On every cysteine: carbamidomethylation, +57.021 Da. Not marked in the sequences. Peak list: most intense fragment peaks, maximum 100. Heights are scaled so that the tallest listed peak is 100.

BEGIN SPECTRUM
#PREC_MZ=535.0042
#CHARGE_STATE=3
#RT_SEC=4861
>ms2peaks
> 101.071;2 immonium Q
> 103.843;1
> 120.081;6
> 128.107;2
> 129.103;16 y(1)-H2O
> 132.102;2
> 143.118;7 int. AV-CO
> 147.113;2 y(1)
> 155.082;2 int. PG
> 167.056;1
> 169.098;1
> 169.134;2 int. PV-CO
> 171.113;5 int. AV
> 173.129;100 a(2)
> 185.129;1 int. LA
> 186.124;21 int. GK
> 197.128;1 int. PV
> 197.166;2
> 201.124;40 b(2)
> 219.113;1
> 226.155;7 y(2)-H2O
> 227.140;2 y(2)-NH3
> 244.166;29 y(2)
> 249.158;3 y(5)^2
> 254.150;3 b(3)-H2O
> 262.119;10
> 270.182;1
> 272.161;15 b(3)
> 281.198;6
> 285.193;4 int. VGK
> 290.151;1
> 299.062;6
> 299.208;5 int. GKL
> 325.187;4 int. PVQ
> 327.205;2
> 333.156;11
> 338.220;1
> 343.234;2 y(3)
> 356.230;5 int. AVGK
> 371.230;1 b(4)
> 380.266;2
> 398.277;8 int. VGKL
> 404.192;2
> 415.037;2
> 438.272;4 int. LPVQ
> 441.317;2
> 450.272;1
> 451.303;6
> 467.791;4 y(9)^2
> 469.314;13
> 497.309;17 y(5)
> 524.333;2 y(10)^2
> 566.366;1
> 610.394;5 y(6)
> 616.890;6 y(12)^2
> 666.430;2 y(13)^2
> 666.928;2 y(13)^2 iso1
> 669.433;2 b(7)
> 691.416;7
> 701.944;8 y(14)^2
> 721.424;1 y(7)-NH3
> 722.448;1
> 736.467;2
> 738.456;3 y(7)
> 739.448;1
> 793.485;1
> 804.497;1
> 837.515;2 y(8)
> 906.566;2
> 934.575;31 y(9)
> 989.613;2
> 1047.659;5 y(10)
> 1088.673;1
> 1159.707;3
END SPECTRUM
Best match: SLAVGKLPVQLPGVPK
ID confidence: 99%
Mods: none
Precursor error: +2.4 ppm
Cleavages seen: 12 of 15
Measured neutral mass: 1601.991 Da
Cleavage: one end was not made by the enzyme

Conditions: The origin of the sample is Marchantia polymorpha. The proteins were cleaved with trypsin. MS/MS on Q Exactive, fragmentation by HCD.